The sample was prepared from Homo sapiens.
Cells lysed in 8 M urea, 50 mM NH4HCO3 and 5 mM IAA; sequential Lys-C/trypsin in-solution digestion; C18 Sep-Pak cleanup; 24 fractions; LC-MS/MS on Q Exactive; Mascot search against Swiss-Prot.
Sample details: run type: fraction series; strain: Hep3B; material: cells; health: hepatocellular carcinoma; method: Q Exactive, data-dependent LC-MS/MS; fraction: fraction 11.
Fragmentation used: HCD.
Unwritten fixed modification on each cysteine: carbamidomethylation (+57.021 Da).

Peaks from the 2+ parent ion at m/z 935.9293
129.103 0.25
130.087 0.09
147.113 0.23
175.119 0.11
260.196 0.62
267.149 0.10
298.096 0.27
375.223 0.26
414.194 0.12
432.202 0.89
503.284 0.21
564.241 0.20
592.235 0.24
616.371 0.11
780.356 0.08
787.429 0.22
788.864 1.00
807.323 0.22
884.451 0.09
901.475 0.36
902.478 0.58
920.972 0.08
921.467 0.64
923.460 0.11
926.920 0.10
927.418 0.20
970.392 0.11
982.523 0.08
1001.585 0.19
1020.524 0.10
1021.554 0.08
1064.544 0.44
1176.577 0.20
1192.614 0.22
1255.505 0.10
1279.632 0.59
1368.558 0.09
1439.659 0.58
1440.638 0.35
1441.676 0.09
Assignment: FFHCSQYNGNLQDLK
Conf.: confident
Modified residues: only the fixed ones; Molecular formula: C83H119N23O25S; Theoretical neutral mass: 1869.8468 Da; Mass error: -1.5 ppm; Share of listed intensity explained: 75%; Bonds covered: 12 of 14; Protein: Cold shock domain-containing protein E1 (CSDE1, O75534); Organism: Homo sapiens; Neutral mass: 1869.844 Da; Residues whose order the peaks leave open: G9-N10
Peaks accounted for: 147.113 y1; 260.196 y2; 375.223 y3; 503.284 y4; 616.371 y5; 787.429 y7; 901.475 y8; 1064.544 y9; 1192.614 y10; 1279.632 y11; 1439.659 y12; 788.864 y13^2+; 432.202 b3; 592.235 b4; 807.323 b6; 970.392 b7; 1255.505 b10; 1368.558 b11; 129.103 y1-18; 130.087 y1-17; 884.451 y8-17; 780.356 y13-17^2+; 414.194 b3-18; 267.149 a2; 564.241 a4; 926.920 parent-18^2+; 927.418 parent-17^2+; 298.096 int HC